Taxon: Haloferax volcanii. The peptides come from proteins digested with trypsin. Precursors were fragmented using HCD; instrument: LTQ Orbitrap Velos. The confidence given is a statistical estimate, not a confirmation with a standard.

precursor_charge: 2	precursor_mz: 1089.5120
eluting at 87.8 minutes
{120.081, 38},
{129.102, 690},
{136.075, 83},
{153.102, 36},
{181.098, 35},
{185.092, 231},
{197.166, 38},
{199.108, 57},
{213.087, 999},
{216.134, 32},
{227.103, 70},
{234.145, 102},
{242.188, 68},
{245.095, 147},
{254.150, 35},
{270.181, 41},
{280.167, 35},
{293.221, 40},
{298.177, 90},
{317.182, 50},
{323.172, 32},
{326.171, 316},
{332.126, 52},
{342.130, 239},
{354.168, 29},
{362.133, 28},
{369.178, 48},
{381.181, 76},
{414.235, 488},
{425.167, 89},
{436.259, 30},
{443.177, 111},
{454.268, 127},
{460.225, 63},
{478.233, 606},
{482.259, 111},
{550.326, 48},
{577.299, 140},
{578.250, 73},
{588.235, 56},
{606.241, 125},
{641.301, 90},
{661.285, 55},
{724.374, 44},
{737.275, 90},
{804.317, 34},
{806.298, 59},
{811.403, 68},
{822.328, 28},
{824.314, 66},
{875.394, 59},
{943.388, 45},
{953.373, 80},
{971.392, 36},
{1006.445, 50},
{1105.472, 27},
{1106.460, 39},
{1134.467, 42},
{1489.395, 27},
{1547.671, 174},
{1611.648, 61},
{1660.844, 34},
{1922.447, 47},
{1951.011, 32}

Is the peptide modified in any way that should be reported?
Modified: yes (oxidation on M16).

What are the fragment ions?
| m/z | ion |
|---|---|
| 234.145 | y2 |
| 381.181 | y3 |
| 478.233 | y4 |
| 641.301 | y5 |
| 875.394 | y7 |
| 1006.445 | y8 |
| 242.188 | b2 |
| 454.268 | b4 |
| 129.102 | y1-18 |
| 216.134 | y2-18 |
| 317.182 | y3-64 |
| 414.235 | y4-64 |
| 460.225 | y4-18 |
| 577.299 | y5-64 |
| 811.403 | y7-64 |
| 1547.671 | y13-64 |
| 436.259 | b4-18 |
| 550.326 | b5-17 |
| 326.171 | int. PDI |
| 332.126 | int. PM(+15.99)S |
| 342.130 | int. PED |
| 443.177 | int. PEDT |
| 606.241 | int. PEDTY |
| 120.081 | immonium F |
| 136.075 | immonium Y |

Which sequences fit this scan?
{"LKPDIPEDTYMSFYPM(+15.99)SK": 0.99}

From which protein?
Heme-binding protein (FQA18_01475, A0A558GF54), residues 138 to 155 (other genes whose proteins hold it: 2).

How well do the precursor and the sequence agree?
Using the theoretical m/z of 1089.5103, one obtains an error of +1.5 ppm.